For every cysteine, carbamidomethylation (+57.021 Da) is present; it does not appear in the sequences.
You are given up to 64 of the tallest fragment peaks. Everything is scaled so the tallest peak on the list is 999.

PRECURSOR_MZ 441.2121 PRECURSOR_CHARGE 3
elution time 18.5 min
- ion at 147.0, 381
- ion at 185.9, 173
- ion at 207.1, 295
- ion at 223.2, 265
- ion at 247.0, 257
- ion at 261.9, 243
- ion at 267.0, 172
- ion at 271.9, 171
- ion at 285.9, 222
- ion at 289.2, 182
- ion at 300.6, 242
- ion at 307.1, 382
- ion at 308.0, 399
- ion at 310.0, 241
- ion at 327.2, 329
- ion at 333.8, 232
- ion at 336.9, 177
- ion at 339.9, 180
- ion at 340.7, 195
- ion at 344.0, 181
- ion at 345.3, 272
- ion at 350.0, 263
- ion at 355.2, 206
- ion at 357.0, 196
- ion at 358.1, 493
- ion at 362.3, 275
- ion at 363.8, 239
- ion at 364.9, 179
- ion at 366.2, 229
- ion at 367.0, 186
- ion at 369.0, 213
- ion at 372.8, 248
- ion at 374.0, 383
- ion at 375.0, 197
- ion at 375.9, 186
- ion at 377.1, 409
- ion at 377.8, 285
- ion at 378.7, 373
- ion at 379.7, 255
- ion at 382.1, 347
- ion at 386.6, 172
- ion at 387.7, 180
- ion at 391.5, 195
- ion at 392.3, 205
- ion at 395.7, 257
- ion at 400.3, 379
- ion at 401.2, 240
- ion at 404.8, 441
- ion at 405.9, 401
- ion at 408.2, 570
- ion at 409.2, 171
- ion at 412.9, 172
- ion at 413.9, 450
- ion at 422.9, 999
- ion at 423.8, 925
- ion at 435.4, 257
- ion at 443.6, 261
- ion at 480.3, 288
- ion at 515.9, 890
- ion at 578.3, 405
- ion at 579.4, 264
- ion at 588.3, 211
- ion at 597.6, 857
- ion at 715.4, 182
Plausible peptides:
* KYADEHGITCK (99%)
PTMs: only the fixed ones
Chemical formula: C56H88N16O19S
Explained intensity: 32%
Bonds covered: 9 of 10
From protein: Basic membrane protein (HMPREF0389_01008, D6GQN3)
Taxon: Filifactor alocis
Observed mass: 1320.614 Da
Residues the ladder does not order: G7-I8
Marked peaks: 422.9 y7 2+, 515.9 y9 2+, 597.6 y10 2+, 408.2 y3, 358.1 y6 2+, 578.3 y5, 307.1 y2, 147.0 y1, 480.3 y8 2+, 435.4 precursor-H2O 3+, 372.8 b6 2+, 588.3 b10 2+ or y10-H2O 2+, 715.4 y6, 409.2 y3 iso1

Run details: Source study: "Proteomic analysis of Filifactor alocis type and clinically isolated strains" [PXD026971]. The biological source of the sample is Filifactor alocis. Experimental condition: material: cells; medium: fastidious anaerobe agar; time: 3 days; extract: tryptic digest (PreOmics iST). The sample was digested using trypsin. MS instrument: Orbitrap Fusion | fragmentation: HCD. Fragment masses are of low resolution, good to about 0.5 m/z.